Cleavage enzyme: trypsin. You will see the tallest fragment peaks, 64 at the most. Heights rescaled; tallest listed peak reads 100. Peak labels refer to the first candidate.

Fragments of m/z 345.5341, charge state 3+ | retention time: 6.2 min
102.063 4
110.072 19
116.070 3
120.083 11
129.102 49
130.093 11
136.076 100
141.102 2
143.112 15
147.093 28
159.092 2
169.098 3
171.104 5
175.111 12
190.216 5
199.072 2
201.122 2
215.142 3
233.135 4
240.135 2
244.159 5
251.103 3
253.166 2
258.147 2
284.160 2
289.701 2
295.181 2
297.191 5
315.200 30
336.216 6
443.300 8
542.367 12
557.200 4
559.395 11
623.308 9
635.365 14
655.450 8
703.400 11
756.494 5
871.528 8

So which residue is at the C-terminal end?
K, that is, lysine.

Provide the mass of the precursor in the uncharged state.
Result 1033.580 Da; calc: (m/z − 1.00728) × 3.

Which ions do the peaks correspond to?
[(129.102, "y1-H2O"), (136.076, "imm Y"), (141.102, "internal-PA-CO"), (169.098, "internal-PA"), (201.122, "y2-NH3"), (251.103, "a2"), (297.191, "y3-H2O"), (315.200, "y3"), (443.300, "y4"), (542.367, "y5"), (655.450, "y6"), (756.494, "y7"), (871.528, "y8")]

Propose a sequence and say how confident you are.
YDTLVKPAK
Confidence: 99%